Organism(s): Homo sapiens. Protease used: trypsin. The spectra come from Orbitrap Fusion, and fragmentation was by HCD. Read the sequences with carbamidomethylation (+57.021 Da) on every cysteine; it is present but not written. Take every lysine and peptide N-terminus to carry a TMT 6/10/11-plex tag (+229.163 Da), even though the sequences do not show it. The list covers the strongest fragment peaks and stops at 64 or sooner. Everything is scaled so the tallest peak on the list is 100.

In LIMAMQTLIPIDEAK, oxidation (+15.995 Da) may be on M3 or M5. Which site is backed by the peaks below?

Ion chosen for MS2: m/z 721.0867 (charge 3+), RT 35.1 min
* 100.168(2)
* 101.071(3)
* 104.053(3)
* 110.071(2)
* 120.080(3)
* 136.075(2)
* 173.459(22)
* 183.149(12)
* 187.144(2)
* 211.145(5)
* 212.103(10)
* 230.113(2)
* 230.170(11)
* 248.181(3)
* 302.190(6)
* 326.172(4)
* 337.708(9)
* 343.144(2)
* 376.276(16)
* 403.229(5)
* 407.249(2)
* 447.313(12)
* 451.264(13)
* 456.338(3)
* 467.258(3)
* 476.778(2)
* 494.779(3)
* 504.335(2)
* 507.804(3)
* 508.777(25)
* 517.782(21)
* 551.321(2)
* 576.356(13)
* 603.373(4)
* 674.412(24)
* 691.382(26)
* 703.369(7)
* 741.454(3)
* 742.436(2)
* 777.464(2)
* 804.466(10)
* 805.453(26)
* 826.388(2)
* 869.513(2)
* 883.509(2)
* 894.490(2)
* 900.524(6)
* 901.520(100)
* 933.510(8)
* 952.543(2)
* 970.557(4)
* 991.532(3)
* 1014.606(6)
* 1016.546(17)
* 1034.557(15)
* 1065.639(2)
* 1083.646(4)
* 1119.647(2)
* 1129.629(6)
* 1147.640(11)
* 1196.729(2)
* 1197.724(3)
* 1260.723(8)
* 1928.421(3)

Site assignment: M3 (LIM[Oxidation]AMQTLIPIDEAK). Fits M3, not M5: b3 at 603.373 and b4 at 674.412.

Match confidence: secure
Ions assigned: {"y6": 901.520, "b5": 805.453, "y4": 691.382, "b4": 674.412, "b7-H2O": 1016.546, "y1": 376.276, "b7": 1034.557, "y6++": 451.264, "y3": 576.356, "IP-CO internal": 183.149, "y2": 447.313, "whole tag": 230.170, "b8": 1147.640, "QT-H2O internal": 212.103, "y5": 804.466, "b6": 933.510, "b9": 1260.723, "y7": 1014.606, "b8-H2O": 1129.629, "IP internal": 211.145, "b3": 603.373, "b7-CH4SO": 970.557, "PID internal": 326.172, "b8-CH4SO": 1083.646, "imm M": 104.053, "b9-CH4SO iso1": 1197.724, "b2": 456.338, "imm Q": 101.071, "y7++": 507.804, "b5-CH4SO": 741.454, "y6-H2O": 883.509, "b9-CH4SO": 1196.729, "a8": 1119.647, "QT internal": 230.113, "b6-CH4SO": 869.513}